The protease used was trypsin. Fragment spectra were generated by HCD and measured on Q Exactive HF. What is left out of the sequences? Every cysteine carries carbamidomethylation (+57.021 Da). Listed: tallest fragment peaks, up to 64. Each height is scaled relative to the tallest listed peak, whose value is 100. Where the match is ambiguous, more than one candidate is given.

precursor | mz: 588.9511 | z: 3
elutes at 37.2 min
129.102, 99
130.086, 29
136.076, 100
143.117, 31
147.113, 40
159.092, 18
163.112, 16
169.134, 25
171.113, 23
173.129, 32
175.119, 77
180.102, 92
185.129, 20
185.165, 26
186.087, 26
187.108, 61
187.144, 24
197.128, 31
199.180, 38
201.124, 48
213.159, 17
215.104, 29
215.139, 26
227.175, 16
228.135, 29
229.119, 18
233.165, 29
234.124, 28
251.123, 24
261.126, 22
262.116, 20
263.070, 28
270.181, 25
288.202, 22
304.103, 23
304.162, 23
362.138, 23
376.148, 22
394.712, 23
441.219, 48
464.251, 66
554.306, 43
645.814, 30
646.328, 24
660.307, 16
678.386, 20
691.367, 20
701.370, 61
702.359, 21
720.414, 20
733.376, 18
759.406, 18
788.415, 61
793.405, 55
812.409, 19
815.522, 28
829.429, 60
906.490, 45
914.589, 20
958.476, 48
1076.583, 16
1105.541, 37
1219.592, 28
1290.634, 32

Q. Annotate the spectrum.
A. 175.12 is y1, 701.37 is y5, 829.43 is y6, 958.48 is y7, 441.22 is y3, 554.31 is y4, 1105.54 is y8, 1290.63 is y10, 197.13 is b2-CH4SO, 645.81 is y10++, 1219.59 is y9, 304.16 is y2, 362.14 is internal M(ox)DV, 261.13 is b2, 376.15 is b3, 812.41 is y6-NH3, 660.31 is b6

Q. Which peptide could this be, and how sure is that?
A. IM(ox)DVANFEQFLHER
Certainty: confident
Other possibilities: nothing close